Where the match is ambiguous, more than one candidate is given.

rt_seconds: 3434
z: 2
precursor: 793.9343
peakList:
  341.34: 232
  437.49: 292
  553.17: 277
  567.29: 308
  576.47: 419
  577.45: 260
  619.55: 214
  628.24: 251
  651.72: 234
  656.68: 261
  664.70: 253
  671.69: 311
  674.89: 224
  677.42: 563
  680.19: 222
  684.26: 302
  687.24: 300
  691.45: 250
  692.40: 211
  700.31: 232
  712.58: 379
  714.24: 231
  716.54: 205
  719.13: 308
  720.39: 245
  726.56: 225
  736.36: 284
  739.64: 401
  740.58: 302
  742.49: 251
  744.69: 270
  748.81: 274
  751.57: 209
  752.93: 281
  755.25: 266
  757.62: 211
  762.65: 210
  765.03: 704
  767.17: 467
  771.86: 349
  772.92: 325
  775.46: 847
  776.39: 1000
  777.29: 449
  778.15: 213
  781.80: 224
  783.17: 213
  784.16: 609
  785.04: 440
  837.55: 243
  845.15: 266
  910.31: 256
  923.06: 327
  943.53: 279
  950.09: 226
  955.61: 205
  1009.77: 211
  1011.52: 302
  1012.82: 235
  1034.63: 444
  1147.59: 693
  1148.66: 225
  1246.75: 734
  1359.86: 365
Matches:
- NIIVLDEITNSLDK (confidence 90%)
Calculated monoisotopic mass: 1585.8563 Da | Precursor error: -1.4 ppm | Intensity explained: 19% | Cleavages seen: 6 of 13 | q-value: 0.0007 | Residues the ladder does not order: N1-I2, D6-I8, N10-K14
Identified fragments:
341.34	b3
576.47	y5
677.42	y6
1011.52	b9
1034.63	y9
1147.59	y10
1148.66	y10 isotope
1246.75	y11
1359.86	y12

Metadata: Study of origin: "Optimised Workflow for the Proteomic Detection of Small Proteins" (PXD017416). This one is from Bacillus subtilis subsp. subtilis str. 168. Sample details: strain: 168 trp+; material: cells (intracellular proteins); extract: Lys-C digest; method: LTQ Orbitrap Elite, CID. Fragmentation method: CID. MS2 resolution: low (0.5 m/z tolerance).